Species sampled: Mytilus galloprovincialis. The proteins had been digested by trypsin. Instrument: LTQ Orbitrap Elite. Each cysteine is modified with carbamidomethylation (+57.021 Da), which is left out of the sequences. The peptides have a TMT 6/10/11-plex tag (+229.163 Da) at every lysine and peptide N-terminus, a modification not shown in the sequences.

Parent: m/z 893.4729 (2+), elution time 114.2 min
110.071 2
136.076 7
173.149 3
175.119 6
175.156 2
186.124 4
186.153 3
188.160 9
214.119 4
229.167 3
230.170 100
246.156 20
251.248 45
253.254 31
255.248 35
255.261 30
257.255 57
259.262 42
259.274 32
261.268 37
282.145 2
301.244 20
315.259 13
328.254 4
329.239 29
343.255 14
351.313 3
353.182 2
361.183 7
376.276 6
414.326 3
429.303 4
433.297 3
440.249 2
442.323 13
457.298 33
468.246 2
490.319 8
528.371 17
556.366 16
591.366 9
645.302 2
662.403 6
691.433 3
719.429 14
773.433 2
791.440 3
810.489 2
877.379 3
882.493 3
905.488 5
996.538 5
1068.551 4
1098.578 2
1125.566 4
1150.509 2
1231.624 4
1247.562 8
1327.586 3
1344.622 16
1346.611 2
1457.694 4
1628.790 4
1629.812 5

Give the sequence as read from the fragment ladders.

The precursor has m/z 893.4729 and charge 2+, which gives a neutral mass of 1784.931 Da.

y series, C-terminal residue first, counted from water plus a proton (19.018):
y1 175.119: +156.101 = R
y2 246.156: +71.037 = A
y3 361.183: +115.027 = D
y 877.379: +516.196 = residues not identified by this step
y 1150.509: +273.130 = tentatively C(+57.02) + L/I, or S + W, order unknown
y 1247.562: +97.053 = P
y 1344.622: +97.060 = P
y 1457.694: +113.072 = L/I
From the end of the y ladder to the whole peptide (MH+): 328.24 = V with the terminal +229.16

The b-ion series, read from the N-terminus, with a start of 1.007 (one proton):
b1 329.239: +328.232 = V with the terminal +229.16
b2 442.323: +113.084 = L/I
b 810.489: +368.166 = residues not identified by this step

Across the two ladders, b 810.489 to the complement of y 1150.509: 174.05 = maybe S + S
Across the two ladders, b 810.489 to the complement of y 877.379: 99.08 = V

So far the sequence reads VLPP<174.05>V<516.196>DAR, with masses in place of the unread parts. I and L are not distinguished.

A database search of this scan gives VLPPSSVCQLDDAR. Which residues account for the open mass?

The gap of 174.05 is SS, calculated 174.064.
The gap of 516.196 is C(cam)QLD, calculated 516.200.
The peptide's calculated mass is 1784.929 Da.

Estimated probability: 99%
Peaks accounted for:
- whole tag, 230.17
- b1, 329.24
- a1, 301.24
- y2, 246.16
- y12, 1344.62
- b2, 442.32
- y11, 1247.56
- y3, 361.18
- y1, 175.12
- y13, 1457.69
- y7, 877.38
- y12-NH3, 1327.59
- a2, 414.33
- b6, 810.49
- y10, 1150.51
Likely interfering peptide: INVYYNEATGGK (2+, m/z 893.99): y1 376.28, y2 433.30, b2 457.30, y3 490.32, b3 556.37, y4 591.37, y5 662.40, b4 719.43, y6 791.44, b5 882.49, y7 905.49, b6 996.54, y8 1068.55